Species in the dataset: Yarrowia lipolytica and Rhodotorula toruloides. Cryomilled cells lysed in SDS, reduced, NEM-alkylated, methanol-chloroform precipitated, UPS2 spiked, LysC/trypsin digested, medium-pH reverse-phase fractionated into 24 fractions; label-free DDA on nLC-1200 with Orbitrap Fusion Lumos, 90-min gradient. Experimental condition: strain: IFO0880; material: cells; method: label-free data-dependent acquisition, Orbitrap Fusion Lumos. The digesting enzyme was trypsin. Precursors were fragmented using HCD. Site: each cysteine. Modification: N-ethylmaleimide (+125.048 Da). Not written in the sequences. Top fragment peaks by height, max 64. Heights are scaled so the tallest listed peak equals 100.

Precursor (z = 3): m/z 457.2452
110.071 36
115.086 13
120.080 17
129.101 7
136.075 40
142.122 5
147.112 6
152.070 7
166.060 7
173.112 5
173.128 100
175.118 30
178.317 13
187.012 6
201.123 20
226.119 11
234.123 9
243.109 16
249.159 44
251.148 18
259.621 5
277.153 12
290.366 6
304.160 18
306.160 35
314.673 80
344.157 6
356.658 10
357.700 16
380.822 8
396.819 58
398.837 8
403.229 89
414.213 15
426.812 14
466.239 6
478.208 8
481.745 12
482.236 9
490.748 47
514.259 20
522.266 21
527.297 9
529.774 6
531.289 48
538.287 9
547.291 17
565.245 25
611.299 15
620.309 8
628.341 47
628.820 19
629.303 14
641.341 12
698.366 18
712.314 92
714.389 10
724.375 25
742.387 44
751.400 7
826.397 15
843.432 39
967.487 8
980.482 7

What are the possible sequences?
LYIHGGTPQVER
P(correct): 0.99
Other possibilities: none close

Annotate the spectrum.
- y1, 175.118
- y2, 304.160
- y3, 403.229
- y4, 531.289
- y5, 628.341
- y5^2, 314.673
- y8, 843.432
- y9, 980.482
- y9^2, 490.748
- y10^2, 547.291
- y11^2, 628.820
- b2, 277.153
- b4, 527.297
- b6, 641.341
- b7, 742.387
- b9, 967.487
- y4-NH3, 514.259
- y5-NH3^2, 306.160
- y8-NH3, 826.397
- y9-H2O^2, 481.745
- y9-NH3^2, 482.236
- y10-H2O^2, 538.287
- y11-NH3^2, 620.309
- b7-H2O, 724.375
- a2, 249.159
- a7, 714.389
- internal PQ, 226.119
- internal IH, 251.148
- internal YIH, 414.213
- immonium H, 110.071
- immonium Y, 136.075

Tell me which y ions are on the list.
y1, y2, y3, y4, y5, y8, y9, y10 and y11.

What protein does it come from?
DNA 3'-5' helicase (FGENESH: predicted gene_2.356, A0A0K3CDU2, Rhodotorula toruloides), residues 753 to 764; the same sequence is also encoded elsewhere (other genes: 3).